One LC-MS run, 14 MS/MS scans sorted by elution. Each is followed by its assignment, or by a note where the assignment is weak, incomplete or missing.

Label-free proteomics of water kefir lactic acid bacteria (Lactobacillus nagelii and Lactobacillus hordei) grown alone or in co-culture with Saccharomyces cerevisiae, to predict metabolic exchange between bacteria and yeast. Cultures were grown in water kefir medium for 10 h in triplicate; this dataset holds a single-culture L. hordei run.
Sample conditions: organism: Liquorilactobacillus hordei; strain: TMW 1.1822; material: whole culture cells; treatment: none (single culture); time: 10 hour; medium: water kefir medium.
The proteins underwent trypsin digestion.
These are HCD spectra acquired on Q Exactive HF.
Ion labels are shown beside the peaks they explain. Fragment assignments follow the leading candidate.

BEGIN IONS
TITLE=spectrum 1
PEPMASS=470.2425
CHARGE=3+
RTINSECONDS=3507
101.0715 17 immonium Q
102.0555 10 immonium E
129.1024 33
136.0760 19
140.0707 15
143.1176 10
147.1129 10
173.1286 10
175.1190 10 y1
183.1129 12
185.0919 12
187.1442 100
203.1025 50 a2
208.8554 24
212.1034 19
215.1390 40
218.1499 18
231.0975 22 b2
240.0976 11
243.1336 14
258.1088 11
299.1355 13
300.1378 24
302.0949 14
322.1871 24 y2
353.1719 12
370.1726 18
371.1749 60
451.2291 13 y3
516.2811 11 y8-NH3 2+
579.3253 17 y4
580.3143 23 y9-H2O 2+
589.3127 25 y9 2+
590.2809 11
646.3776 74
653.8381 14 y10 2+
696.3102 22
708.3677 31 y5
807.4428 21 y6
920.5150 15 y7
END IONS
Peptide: TEEQLVEKEFR isolated at M+1
Confidence: very strong
Other candidates: none in contention
Formula: C61H98N16O22
Organism: Liquorilactobacillus hordei
Observed mass: 1407.706 Da (M+1 peak)

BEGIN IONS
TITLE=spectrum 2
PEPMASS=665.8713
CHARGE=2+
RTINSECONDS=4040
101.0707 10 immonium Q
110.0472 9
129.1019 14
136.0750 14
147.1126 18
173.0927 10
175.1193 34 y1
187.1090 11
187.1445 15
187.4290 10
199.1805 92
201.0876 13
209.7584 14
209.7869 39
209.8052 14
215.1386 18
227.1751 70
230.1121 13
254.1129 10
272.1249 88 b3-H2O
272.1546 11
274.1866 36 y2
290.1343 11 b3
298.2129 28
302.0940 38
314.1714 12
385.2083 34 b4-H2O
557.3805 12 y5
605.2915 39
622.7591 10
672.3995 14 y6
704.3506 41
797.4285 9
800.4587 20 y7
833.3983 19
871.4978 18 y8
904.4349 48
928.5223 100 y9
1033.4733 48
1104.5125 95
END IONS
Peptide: STTIGAQN[Deamidated]GLLVR
Confidence: very strong
Other candidates: none in contention
Formula: C56H99N17O20
Error: +2.1 ppm
Observed mass: 1329.728 Da

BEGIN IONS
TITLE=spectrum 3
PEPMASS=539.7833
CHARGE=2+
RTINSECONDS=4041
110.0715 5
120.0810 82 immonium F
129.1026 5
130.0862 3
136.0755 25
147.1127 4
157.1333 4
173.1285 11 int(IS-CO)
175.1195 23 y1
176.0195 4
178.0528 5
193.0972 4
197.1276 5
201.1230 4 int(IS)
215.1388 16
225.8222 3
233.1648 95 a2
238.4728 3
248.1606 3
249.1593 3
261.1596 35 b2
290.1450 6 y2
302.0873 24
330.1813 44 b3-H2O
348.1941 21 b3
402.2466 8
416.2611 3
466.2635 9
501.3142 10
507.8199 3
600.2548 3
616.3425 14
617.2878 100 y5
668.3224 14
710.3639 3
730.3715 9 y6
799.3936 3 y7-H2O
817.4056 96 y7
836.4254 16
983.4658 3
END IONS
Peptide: FISIPTEDR isolated at M+1
Confidence: very strong
Other candidates: none in contention
Formula: C48H76N12O16
Organism: Liquorilactobacillus hordei
Observed mass: 1077.552 Da (M+1 peak)

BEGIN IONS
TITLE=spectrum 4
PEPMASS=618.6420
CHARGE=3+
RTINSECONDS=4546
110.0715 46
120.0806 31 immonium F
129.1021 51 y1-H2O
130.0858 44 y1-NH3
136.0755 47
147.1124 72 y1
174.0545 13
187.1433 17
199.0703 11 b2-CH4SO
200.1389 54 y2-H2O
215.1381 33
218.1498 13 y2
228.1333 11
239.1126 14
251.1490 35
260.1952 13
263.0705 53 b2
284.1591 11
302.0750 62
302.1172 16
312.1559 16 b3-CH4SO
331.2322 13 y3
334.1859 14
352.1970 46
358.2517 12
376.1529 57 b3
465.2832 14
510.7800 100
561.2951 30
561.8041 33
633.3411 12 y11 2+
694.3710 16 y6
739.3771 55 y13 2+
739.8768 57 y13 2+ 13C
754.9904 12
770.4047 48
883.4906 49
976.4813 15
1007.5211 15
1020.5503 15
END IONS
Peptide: M[Oxidation]DLPDSKENLSEFIAK isolated at M+1
Confidence: strong
Other candidates: none in contention
Formula: C80H129N19O29S
Organism: Liquorilactobacillus hordei
Observed mass: 1852.904 Da (M+1 peak)

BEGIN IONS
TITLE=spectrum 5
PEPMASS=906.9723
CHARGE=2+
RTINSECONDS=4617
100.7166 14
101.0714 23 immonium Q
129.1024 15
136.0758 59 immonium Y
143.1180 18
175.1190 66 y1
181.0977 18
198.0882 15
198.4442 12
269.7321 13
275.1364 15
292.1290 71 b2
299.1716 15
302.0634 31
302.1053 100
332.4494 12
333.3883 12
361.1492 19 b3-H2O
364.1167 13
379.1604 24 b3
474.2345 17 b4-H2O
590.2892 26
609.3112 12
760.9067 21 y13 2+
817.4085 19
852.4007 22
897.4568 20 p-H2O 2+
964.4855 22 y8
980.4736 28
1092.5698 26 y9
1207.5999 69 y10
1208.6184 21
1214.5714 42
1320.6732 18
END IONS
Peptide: YQSLIDKLNQGYVDR isolated at M+1
Confidence: very strong
Other candidates: none in contention
Formula: C80H126N22O26
Organism: Liquorilactobacillus hordei
Observed mass: 1811.930 Da (M+1 peak)

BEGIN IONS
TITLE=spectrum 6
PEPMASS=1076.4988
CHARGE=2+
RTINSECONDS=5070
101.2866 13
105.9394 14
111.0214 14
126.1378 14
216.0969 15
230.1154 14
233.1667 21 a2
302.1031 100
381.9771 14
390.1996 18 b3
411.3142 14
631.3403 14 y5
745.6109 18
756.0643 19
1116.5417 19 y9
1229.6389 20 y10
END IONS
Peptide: LFEC[Carbamidomethyl]DEQINEELQLNEK isolated at M+1
Confidence: strong
Other candidates: none in contention
Formula: C91H143N23O35S
Organism: Liquorilactobacillus hordei
Observed mass: 2150.983 Da (M+1 peak)

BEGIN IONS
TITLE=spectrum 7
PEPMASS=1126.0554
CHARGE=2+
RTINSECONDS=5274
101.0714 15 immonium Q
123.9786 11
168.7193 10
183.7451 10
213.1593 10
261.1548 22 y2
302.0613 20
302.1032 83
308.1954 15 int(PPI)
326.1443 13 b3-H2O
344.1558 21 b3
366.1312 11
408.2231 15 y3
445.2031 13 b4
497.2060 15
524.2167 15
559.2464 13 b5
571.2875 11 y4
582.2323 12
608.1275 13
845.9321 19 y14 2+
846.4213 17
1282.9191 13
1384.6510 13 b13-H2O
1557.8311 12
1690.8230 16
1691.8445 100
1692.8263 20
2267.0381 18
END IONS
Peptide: TNQTNPPISAQSYYIYFNK isolated at M+2
Confidence: moderate
Other candidates: TNQTNPPISAQ[Deamidated]SYYIYFNK isolated at M+1 [very weak]
Organism: Liquorilactobacillus hordei
Observed mass: 2250.096 Da (M+2 peak)

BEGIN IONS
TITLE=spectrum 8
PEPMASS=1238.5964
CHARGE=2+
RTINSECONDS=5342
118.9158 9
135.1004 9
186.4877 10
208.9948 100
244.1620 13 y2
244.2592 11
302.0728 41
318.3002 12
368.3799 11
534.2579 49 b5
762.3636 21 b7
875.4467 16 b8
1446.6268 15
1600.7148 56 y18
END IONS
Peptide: AADYLIDIGPGAGNDGGQVM[Oxidation]AAGTPK isolated at M+1
Confidence: weak
Other candidates: none in contention
Observed mass: 2475.178 Da (M+1 peak)

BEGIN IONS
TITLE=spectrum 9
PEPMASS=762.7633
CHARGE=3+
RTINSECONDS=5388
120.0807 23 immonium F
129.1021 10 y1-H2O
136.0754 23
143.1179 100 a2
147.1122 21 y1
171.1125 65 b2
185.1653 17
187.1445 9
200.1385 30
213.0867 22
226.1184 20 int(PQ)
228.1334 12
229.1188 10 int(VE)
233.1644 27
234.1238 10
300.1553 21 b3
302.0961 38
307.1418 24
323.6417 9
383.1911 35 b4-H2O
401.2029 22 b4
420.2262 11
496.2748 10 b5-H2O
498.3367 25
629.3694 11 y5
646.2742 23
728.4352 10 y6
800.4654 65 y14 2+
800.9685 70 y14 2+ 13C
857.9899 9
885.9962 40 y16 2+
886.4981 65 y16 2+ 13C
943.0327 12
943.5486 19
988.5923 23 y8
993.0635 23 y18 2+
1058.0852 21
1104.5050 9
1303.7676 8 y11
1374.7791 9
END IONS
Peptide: AVETLGNPQATTLFLVTRPQK isolated at M+2
Confidence: very strong
Other candidates: none in contention
Formula: C102H170N28O31
Organism: Liquorilactobacillus nagelii
Observed mass: 2285.268 Da (M+2 peak)

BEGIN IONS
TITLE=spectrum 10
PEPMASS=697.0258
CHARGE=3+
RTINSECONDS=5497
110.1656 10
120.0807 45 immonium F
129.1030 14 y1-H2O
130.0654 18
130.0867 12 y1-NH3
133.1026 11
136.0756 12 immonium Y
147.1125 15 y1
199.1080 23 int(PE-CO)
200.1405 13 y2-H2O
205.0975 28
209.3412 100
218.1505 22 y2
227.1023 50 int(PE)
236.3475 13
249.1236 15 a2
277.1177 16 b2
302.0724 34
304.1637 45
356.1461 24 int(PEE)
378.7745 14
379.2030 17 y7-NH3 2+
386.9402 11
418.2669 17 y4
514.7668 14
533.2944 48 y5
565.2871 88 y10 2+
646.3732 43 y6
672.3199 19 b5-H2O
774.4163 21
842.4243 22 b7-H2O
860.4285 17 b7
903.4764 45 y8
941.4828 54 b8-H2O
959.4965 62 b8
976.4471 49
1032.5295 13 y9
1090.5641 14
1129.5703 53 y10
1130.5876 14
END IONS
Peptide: EFLYHIGVPEEQIDSIAK isolated at M+1
Confidence: very strong
Other candidates: none in contention
Formula: C96H146N22O30
Organism: Liquorilactobacillus hordei
Observed mass: 2088.056 Da (M+1 peak)

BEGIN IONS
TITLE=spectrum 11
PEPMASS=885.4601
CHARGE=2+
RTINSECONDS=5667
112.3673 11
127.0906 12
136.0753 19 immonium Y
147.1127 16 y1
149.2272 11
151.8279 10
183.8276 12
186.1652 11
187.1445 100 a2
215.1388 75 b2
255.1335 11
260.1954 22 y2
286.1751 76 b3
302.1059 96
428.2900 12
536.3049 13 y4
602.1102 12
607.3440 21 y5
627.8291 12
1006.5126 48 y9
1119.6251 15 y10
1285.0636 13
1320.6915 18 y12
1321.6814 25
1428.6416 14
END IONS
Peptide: TLAYSNLNDAVAFEIK isolated at M+1
Confidence: very strong
Other candidates: none in contention
Formula: C80H125N19O26
Organism: Liquorilactobacillus hordei
Observed mass: 1768.906 Da (M+1 peak)

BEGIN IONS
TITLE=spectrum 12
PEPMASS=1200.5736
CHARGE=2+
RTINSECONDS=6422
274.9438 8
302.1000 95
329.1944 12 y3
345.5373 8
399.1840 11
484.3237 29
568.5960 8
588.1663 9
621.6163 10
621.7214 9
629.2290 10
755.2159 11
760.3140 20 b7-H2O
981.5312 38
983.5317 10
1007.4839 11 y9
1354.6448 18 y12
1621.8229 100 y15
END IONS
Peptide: TDMETSIPGIYAIGDTIEYPGR isolated at M+1
Confidence: weak
Other candidates: none in contention
Observed mass: 2399.133 Da (M+1 peak)

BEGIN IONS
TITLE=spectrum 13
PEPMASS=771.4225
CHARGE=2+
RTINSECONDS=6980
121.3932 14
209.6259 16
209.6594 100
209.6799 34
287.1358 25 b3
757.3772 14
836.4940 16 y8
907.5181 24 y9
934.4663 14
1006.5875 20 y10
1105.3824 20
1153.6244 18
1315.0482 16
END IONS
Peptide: TGQTFVAASLASFLK isolated at M+1
Confidence: strong
Other candidates: none in contention
Formula: C71H113N17O21
Organism: Liquorilactobacillus hordei
Observed mass: 1540.830 Da (M+1 peak)

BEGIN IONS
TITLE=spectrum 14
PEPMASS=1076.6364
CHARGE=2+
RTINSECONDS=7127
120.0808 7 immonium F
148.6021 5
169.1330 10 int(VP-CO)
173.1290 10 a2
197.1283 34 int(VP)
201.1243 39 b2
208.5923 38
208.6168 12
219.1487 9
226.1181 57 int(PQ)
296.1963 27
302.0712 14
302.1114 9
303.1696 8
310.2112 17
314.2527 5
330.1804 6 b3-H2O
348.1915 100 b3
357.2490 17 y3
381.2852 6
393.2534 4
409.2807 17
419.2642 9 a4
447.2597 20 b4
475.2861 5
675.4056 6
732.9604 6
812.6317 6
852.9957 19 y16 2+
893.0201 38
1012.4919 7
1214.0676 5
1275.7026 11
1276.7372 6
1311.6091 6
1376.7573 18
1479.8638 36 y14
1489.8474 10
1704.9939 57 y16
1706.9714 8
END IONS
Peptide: TVFVPQPNVDSAIIVLTPLK isolated at M+1
Confidence: weak
Other candidates: none in contention
Observed mass: 2151.258 Da (M+1 peak)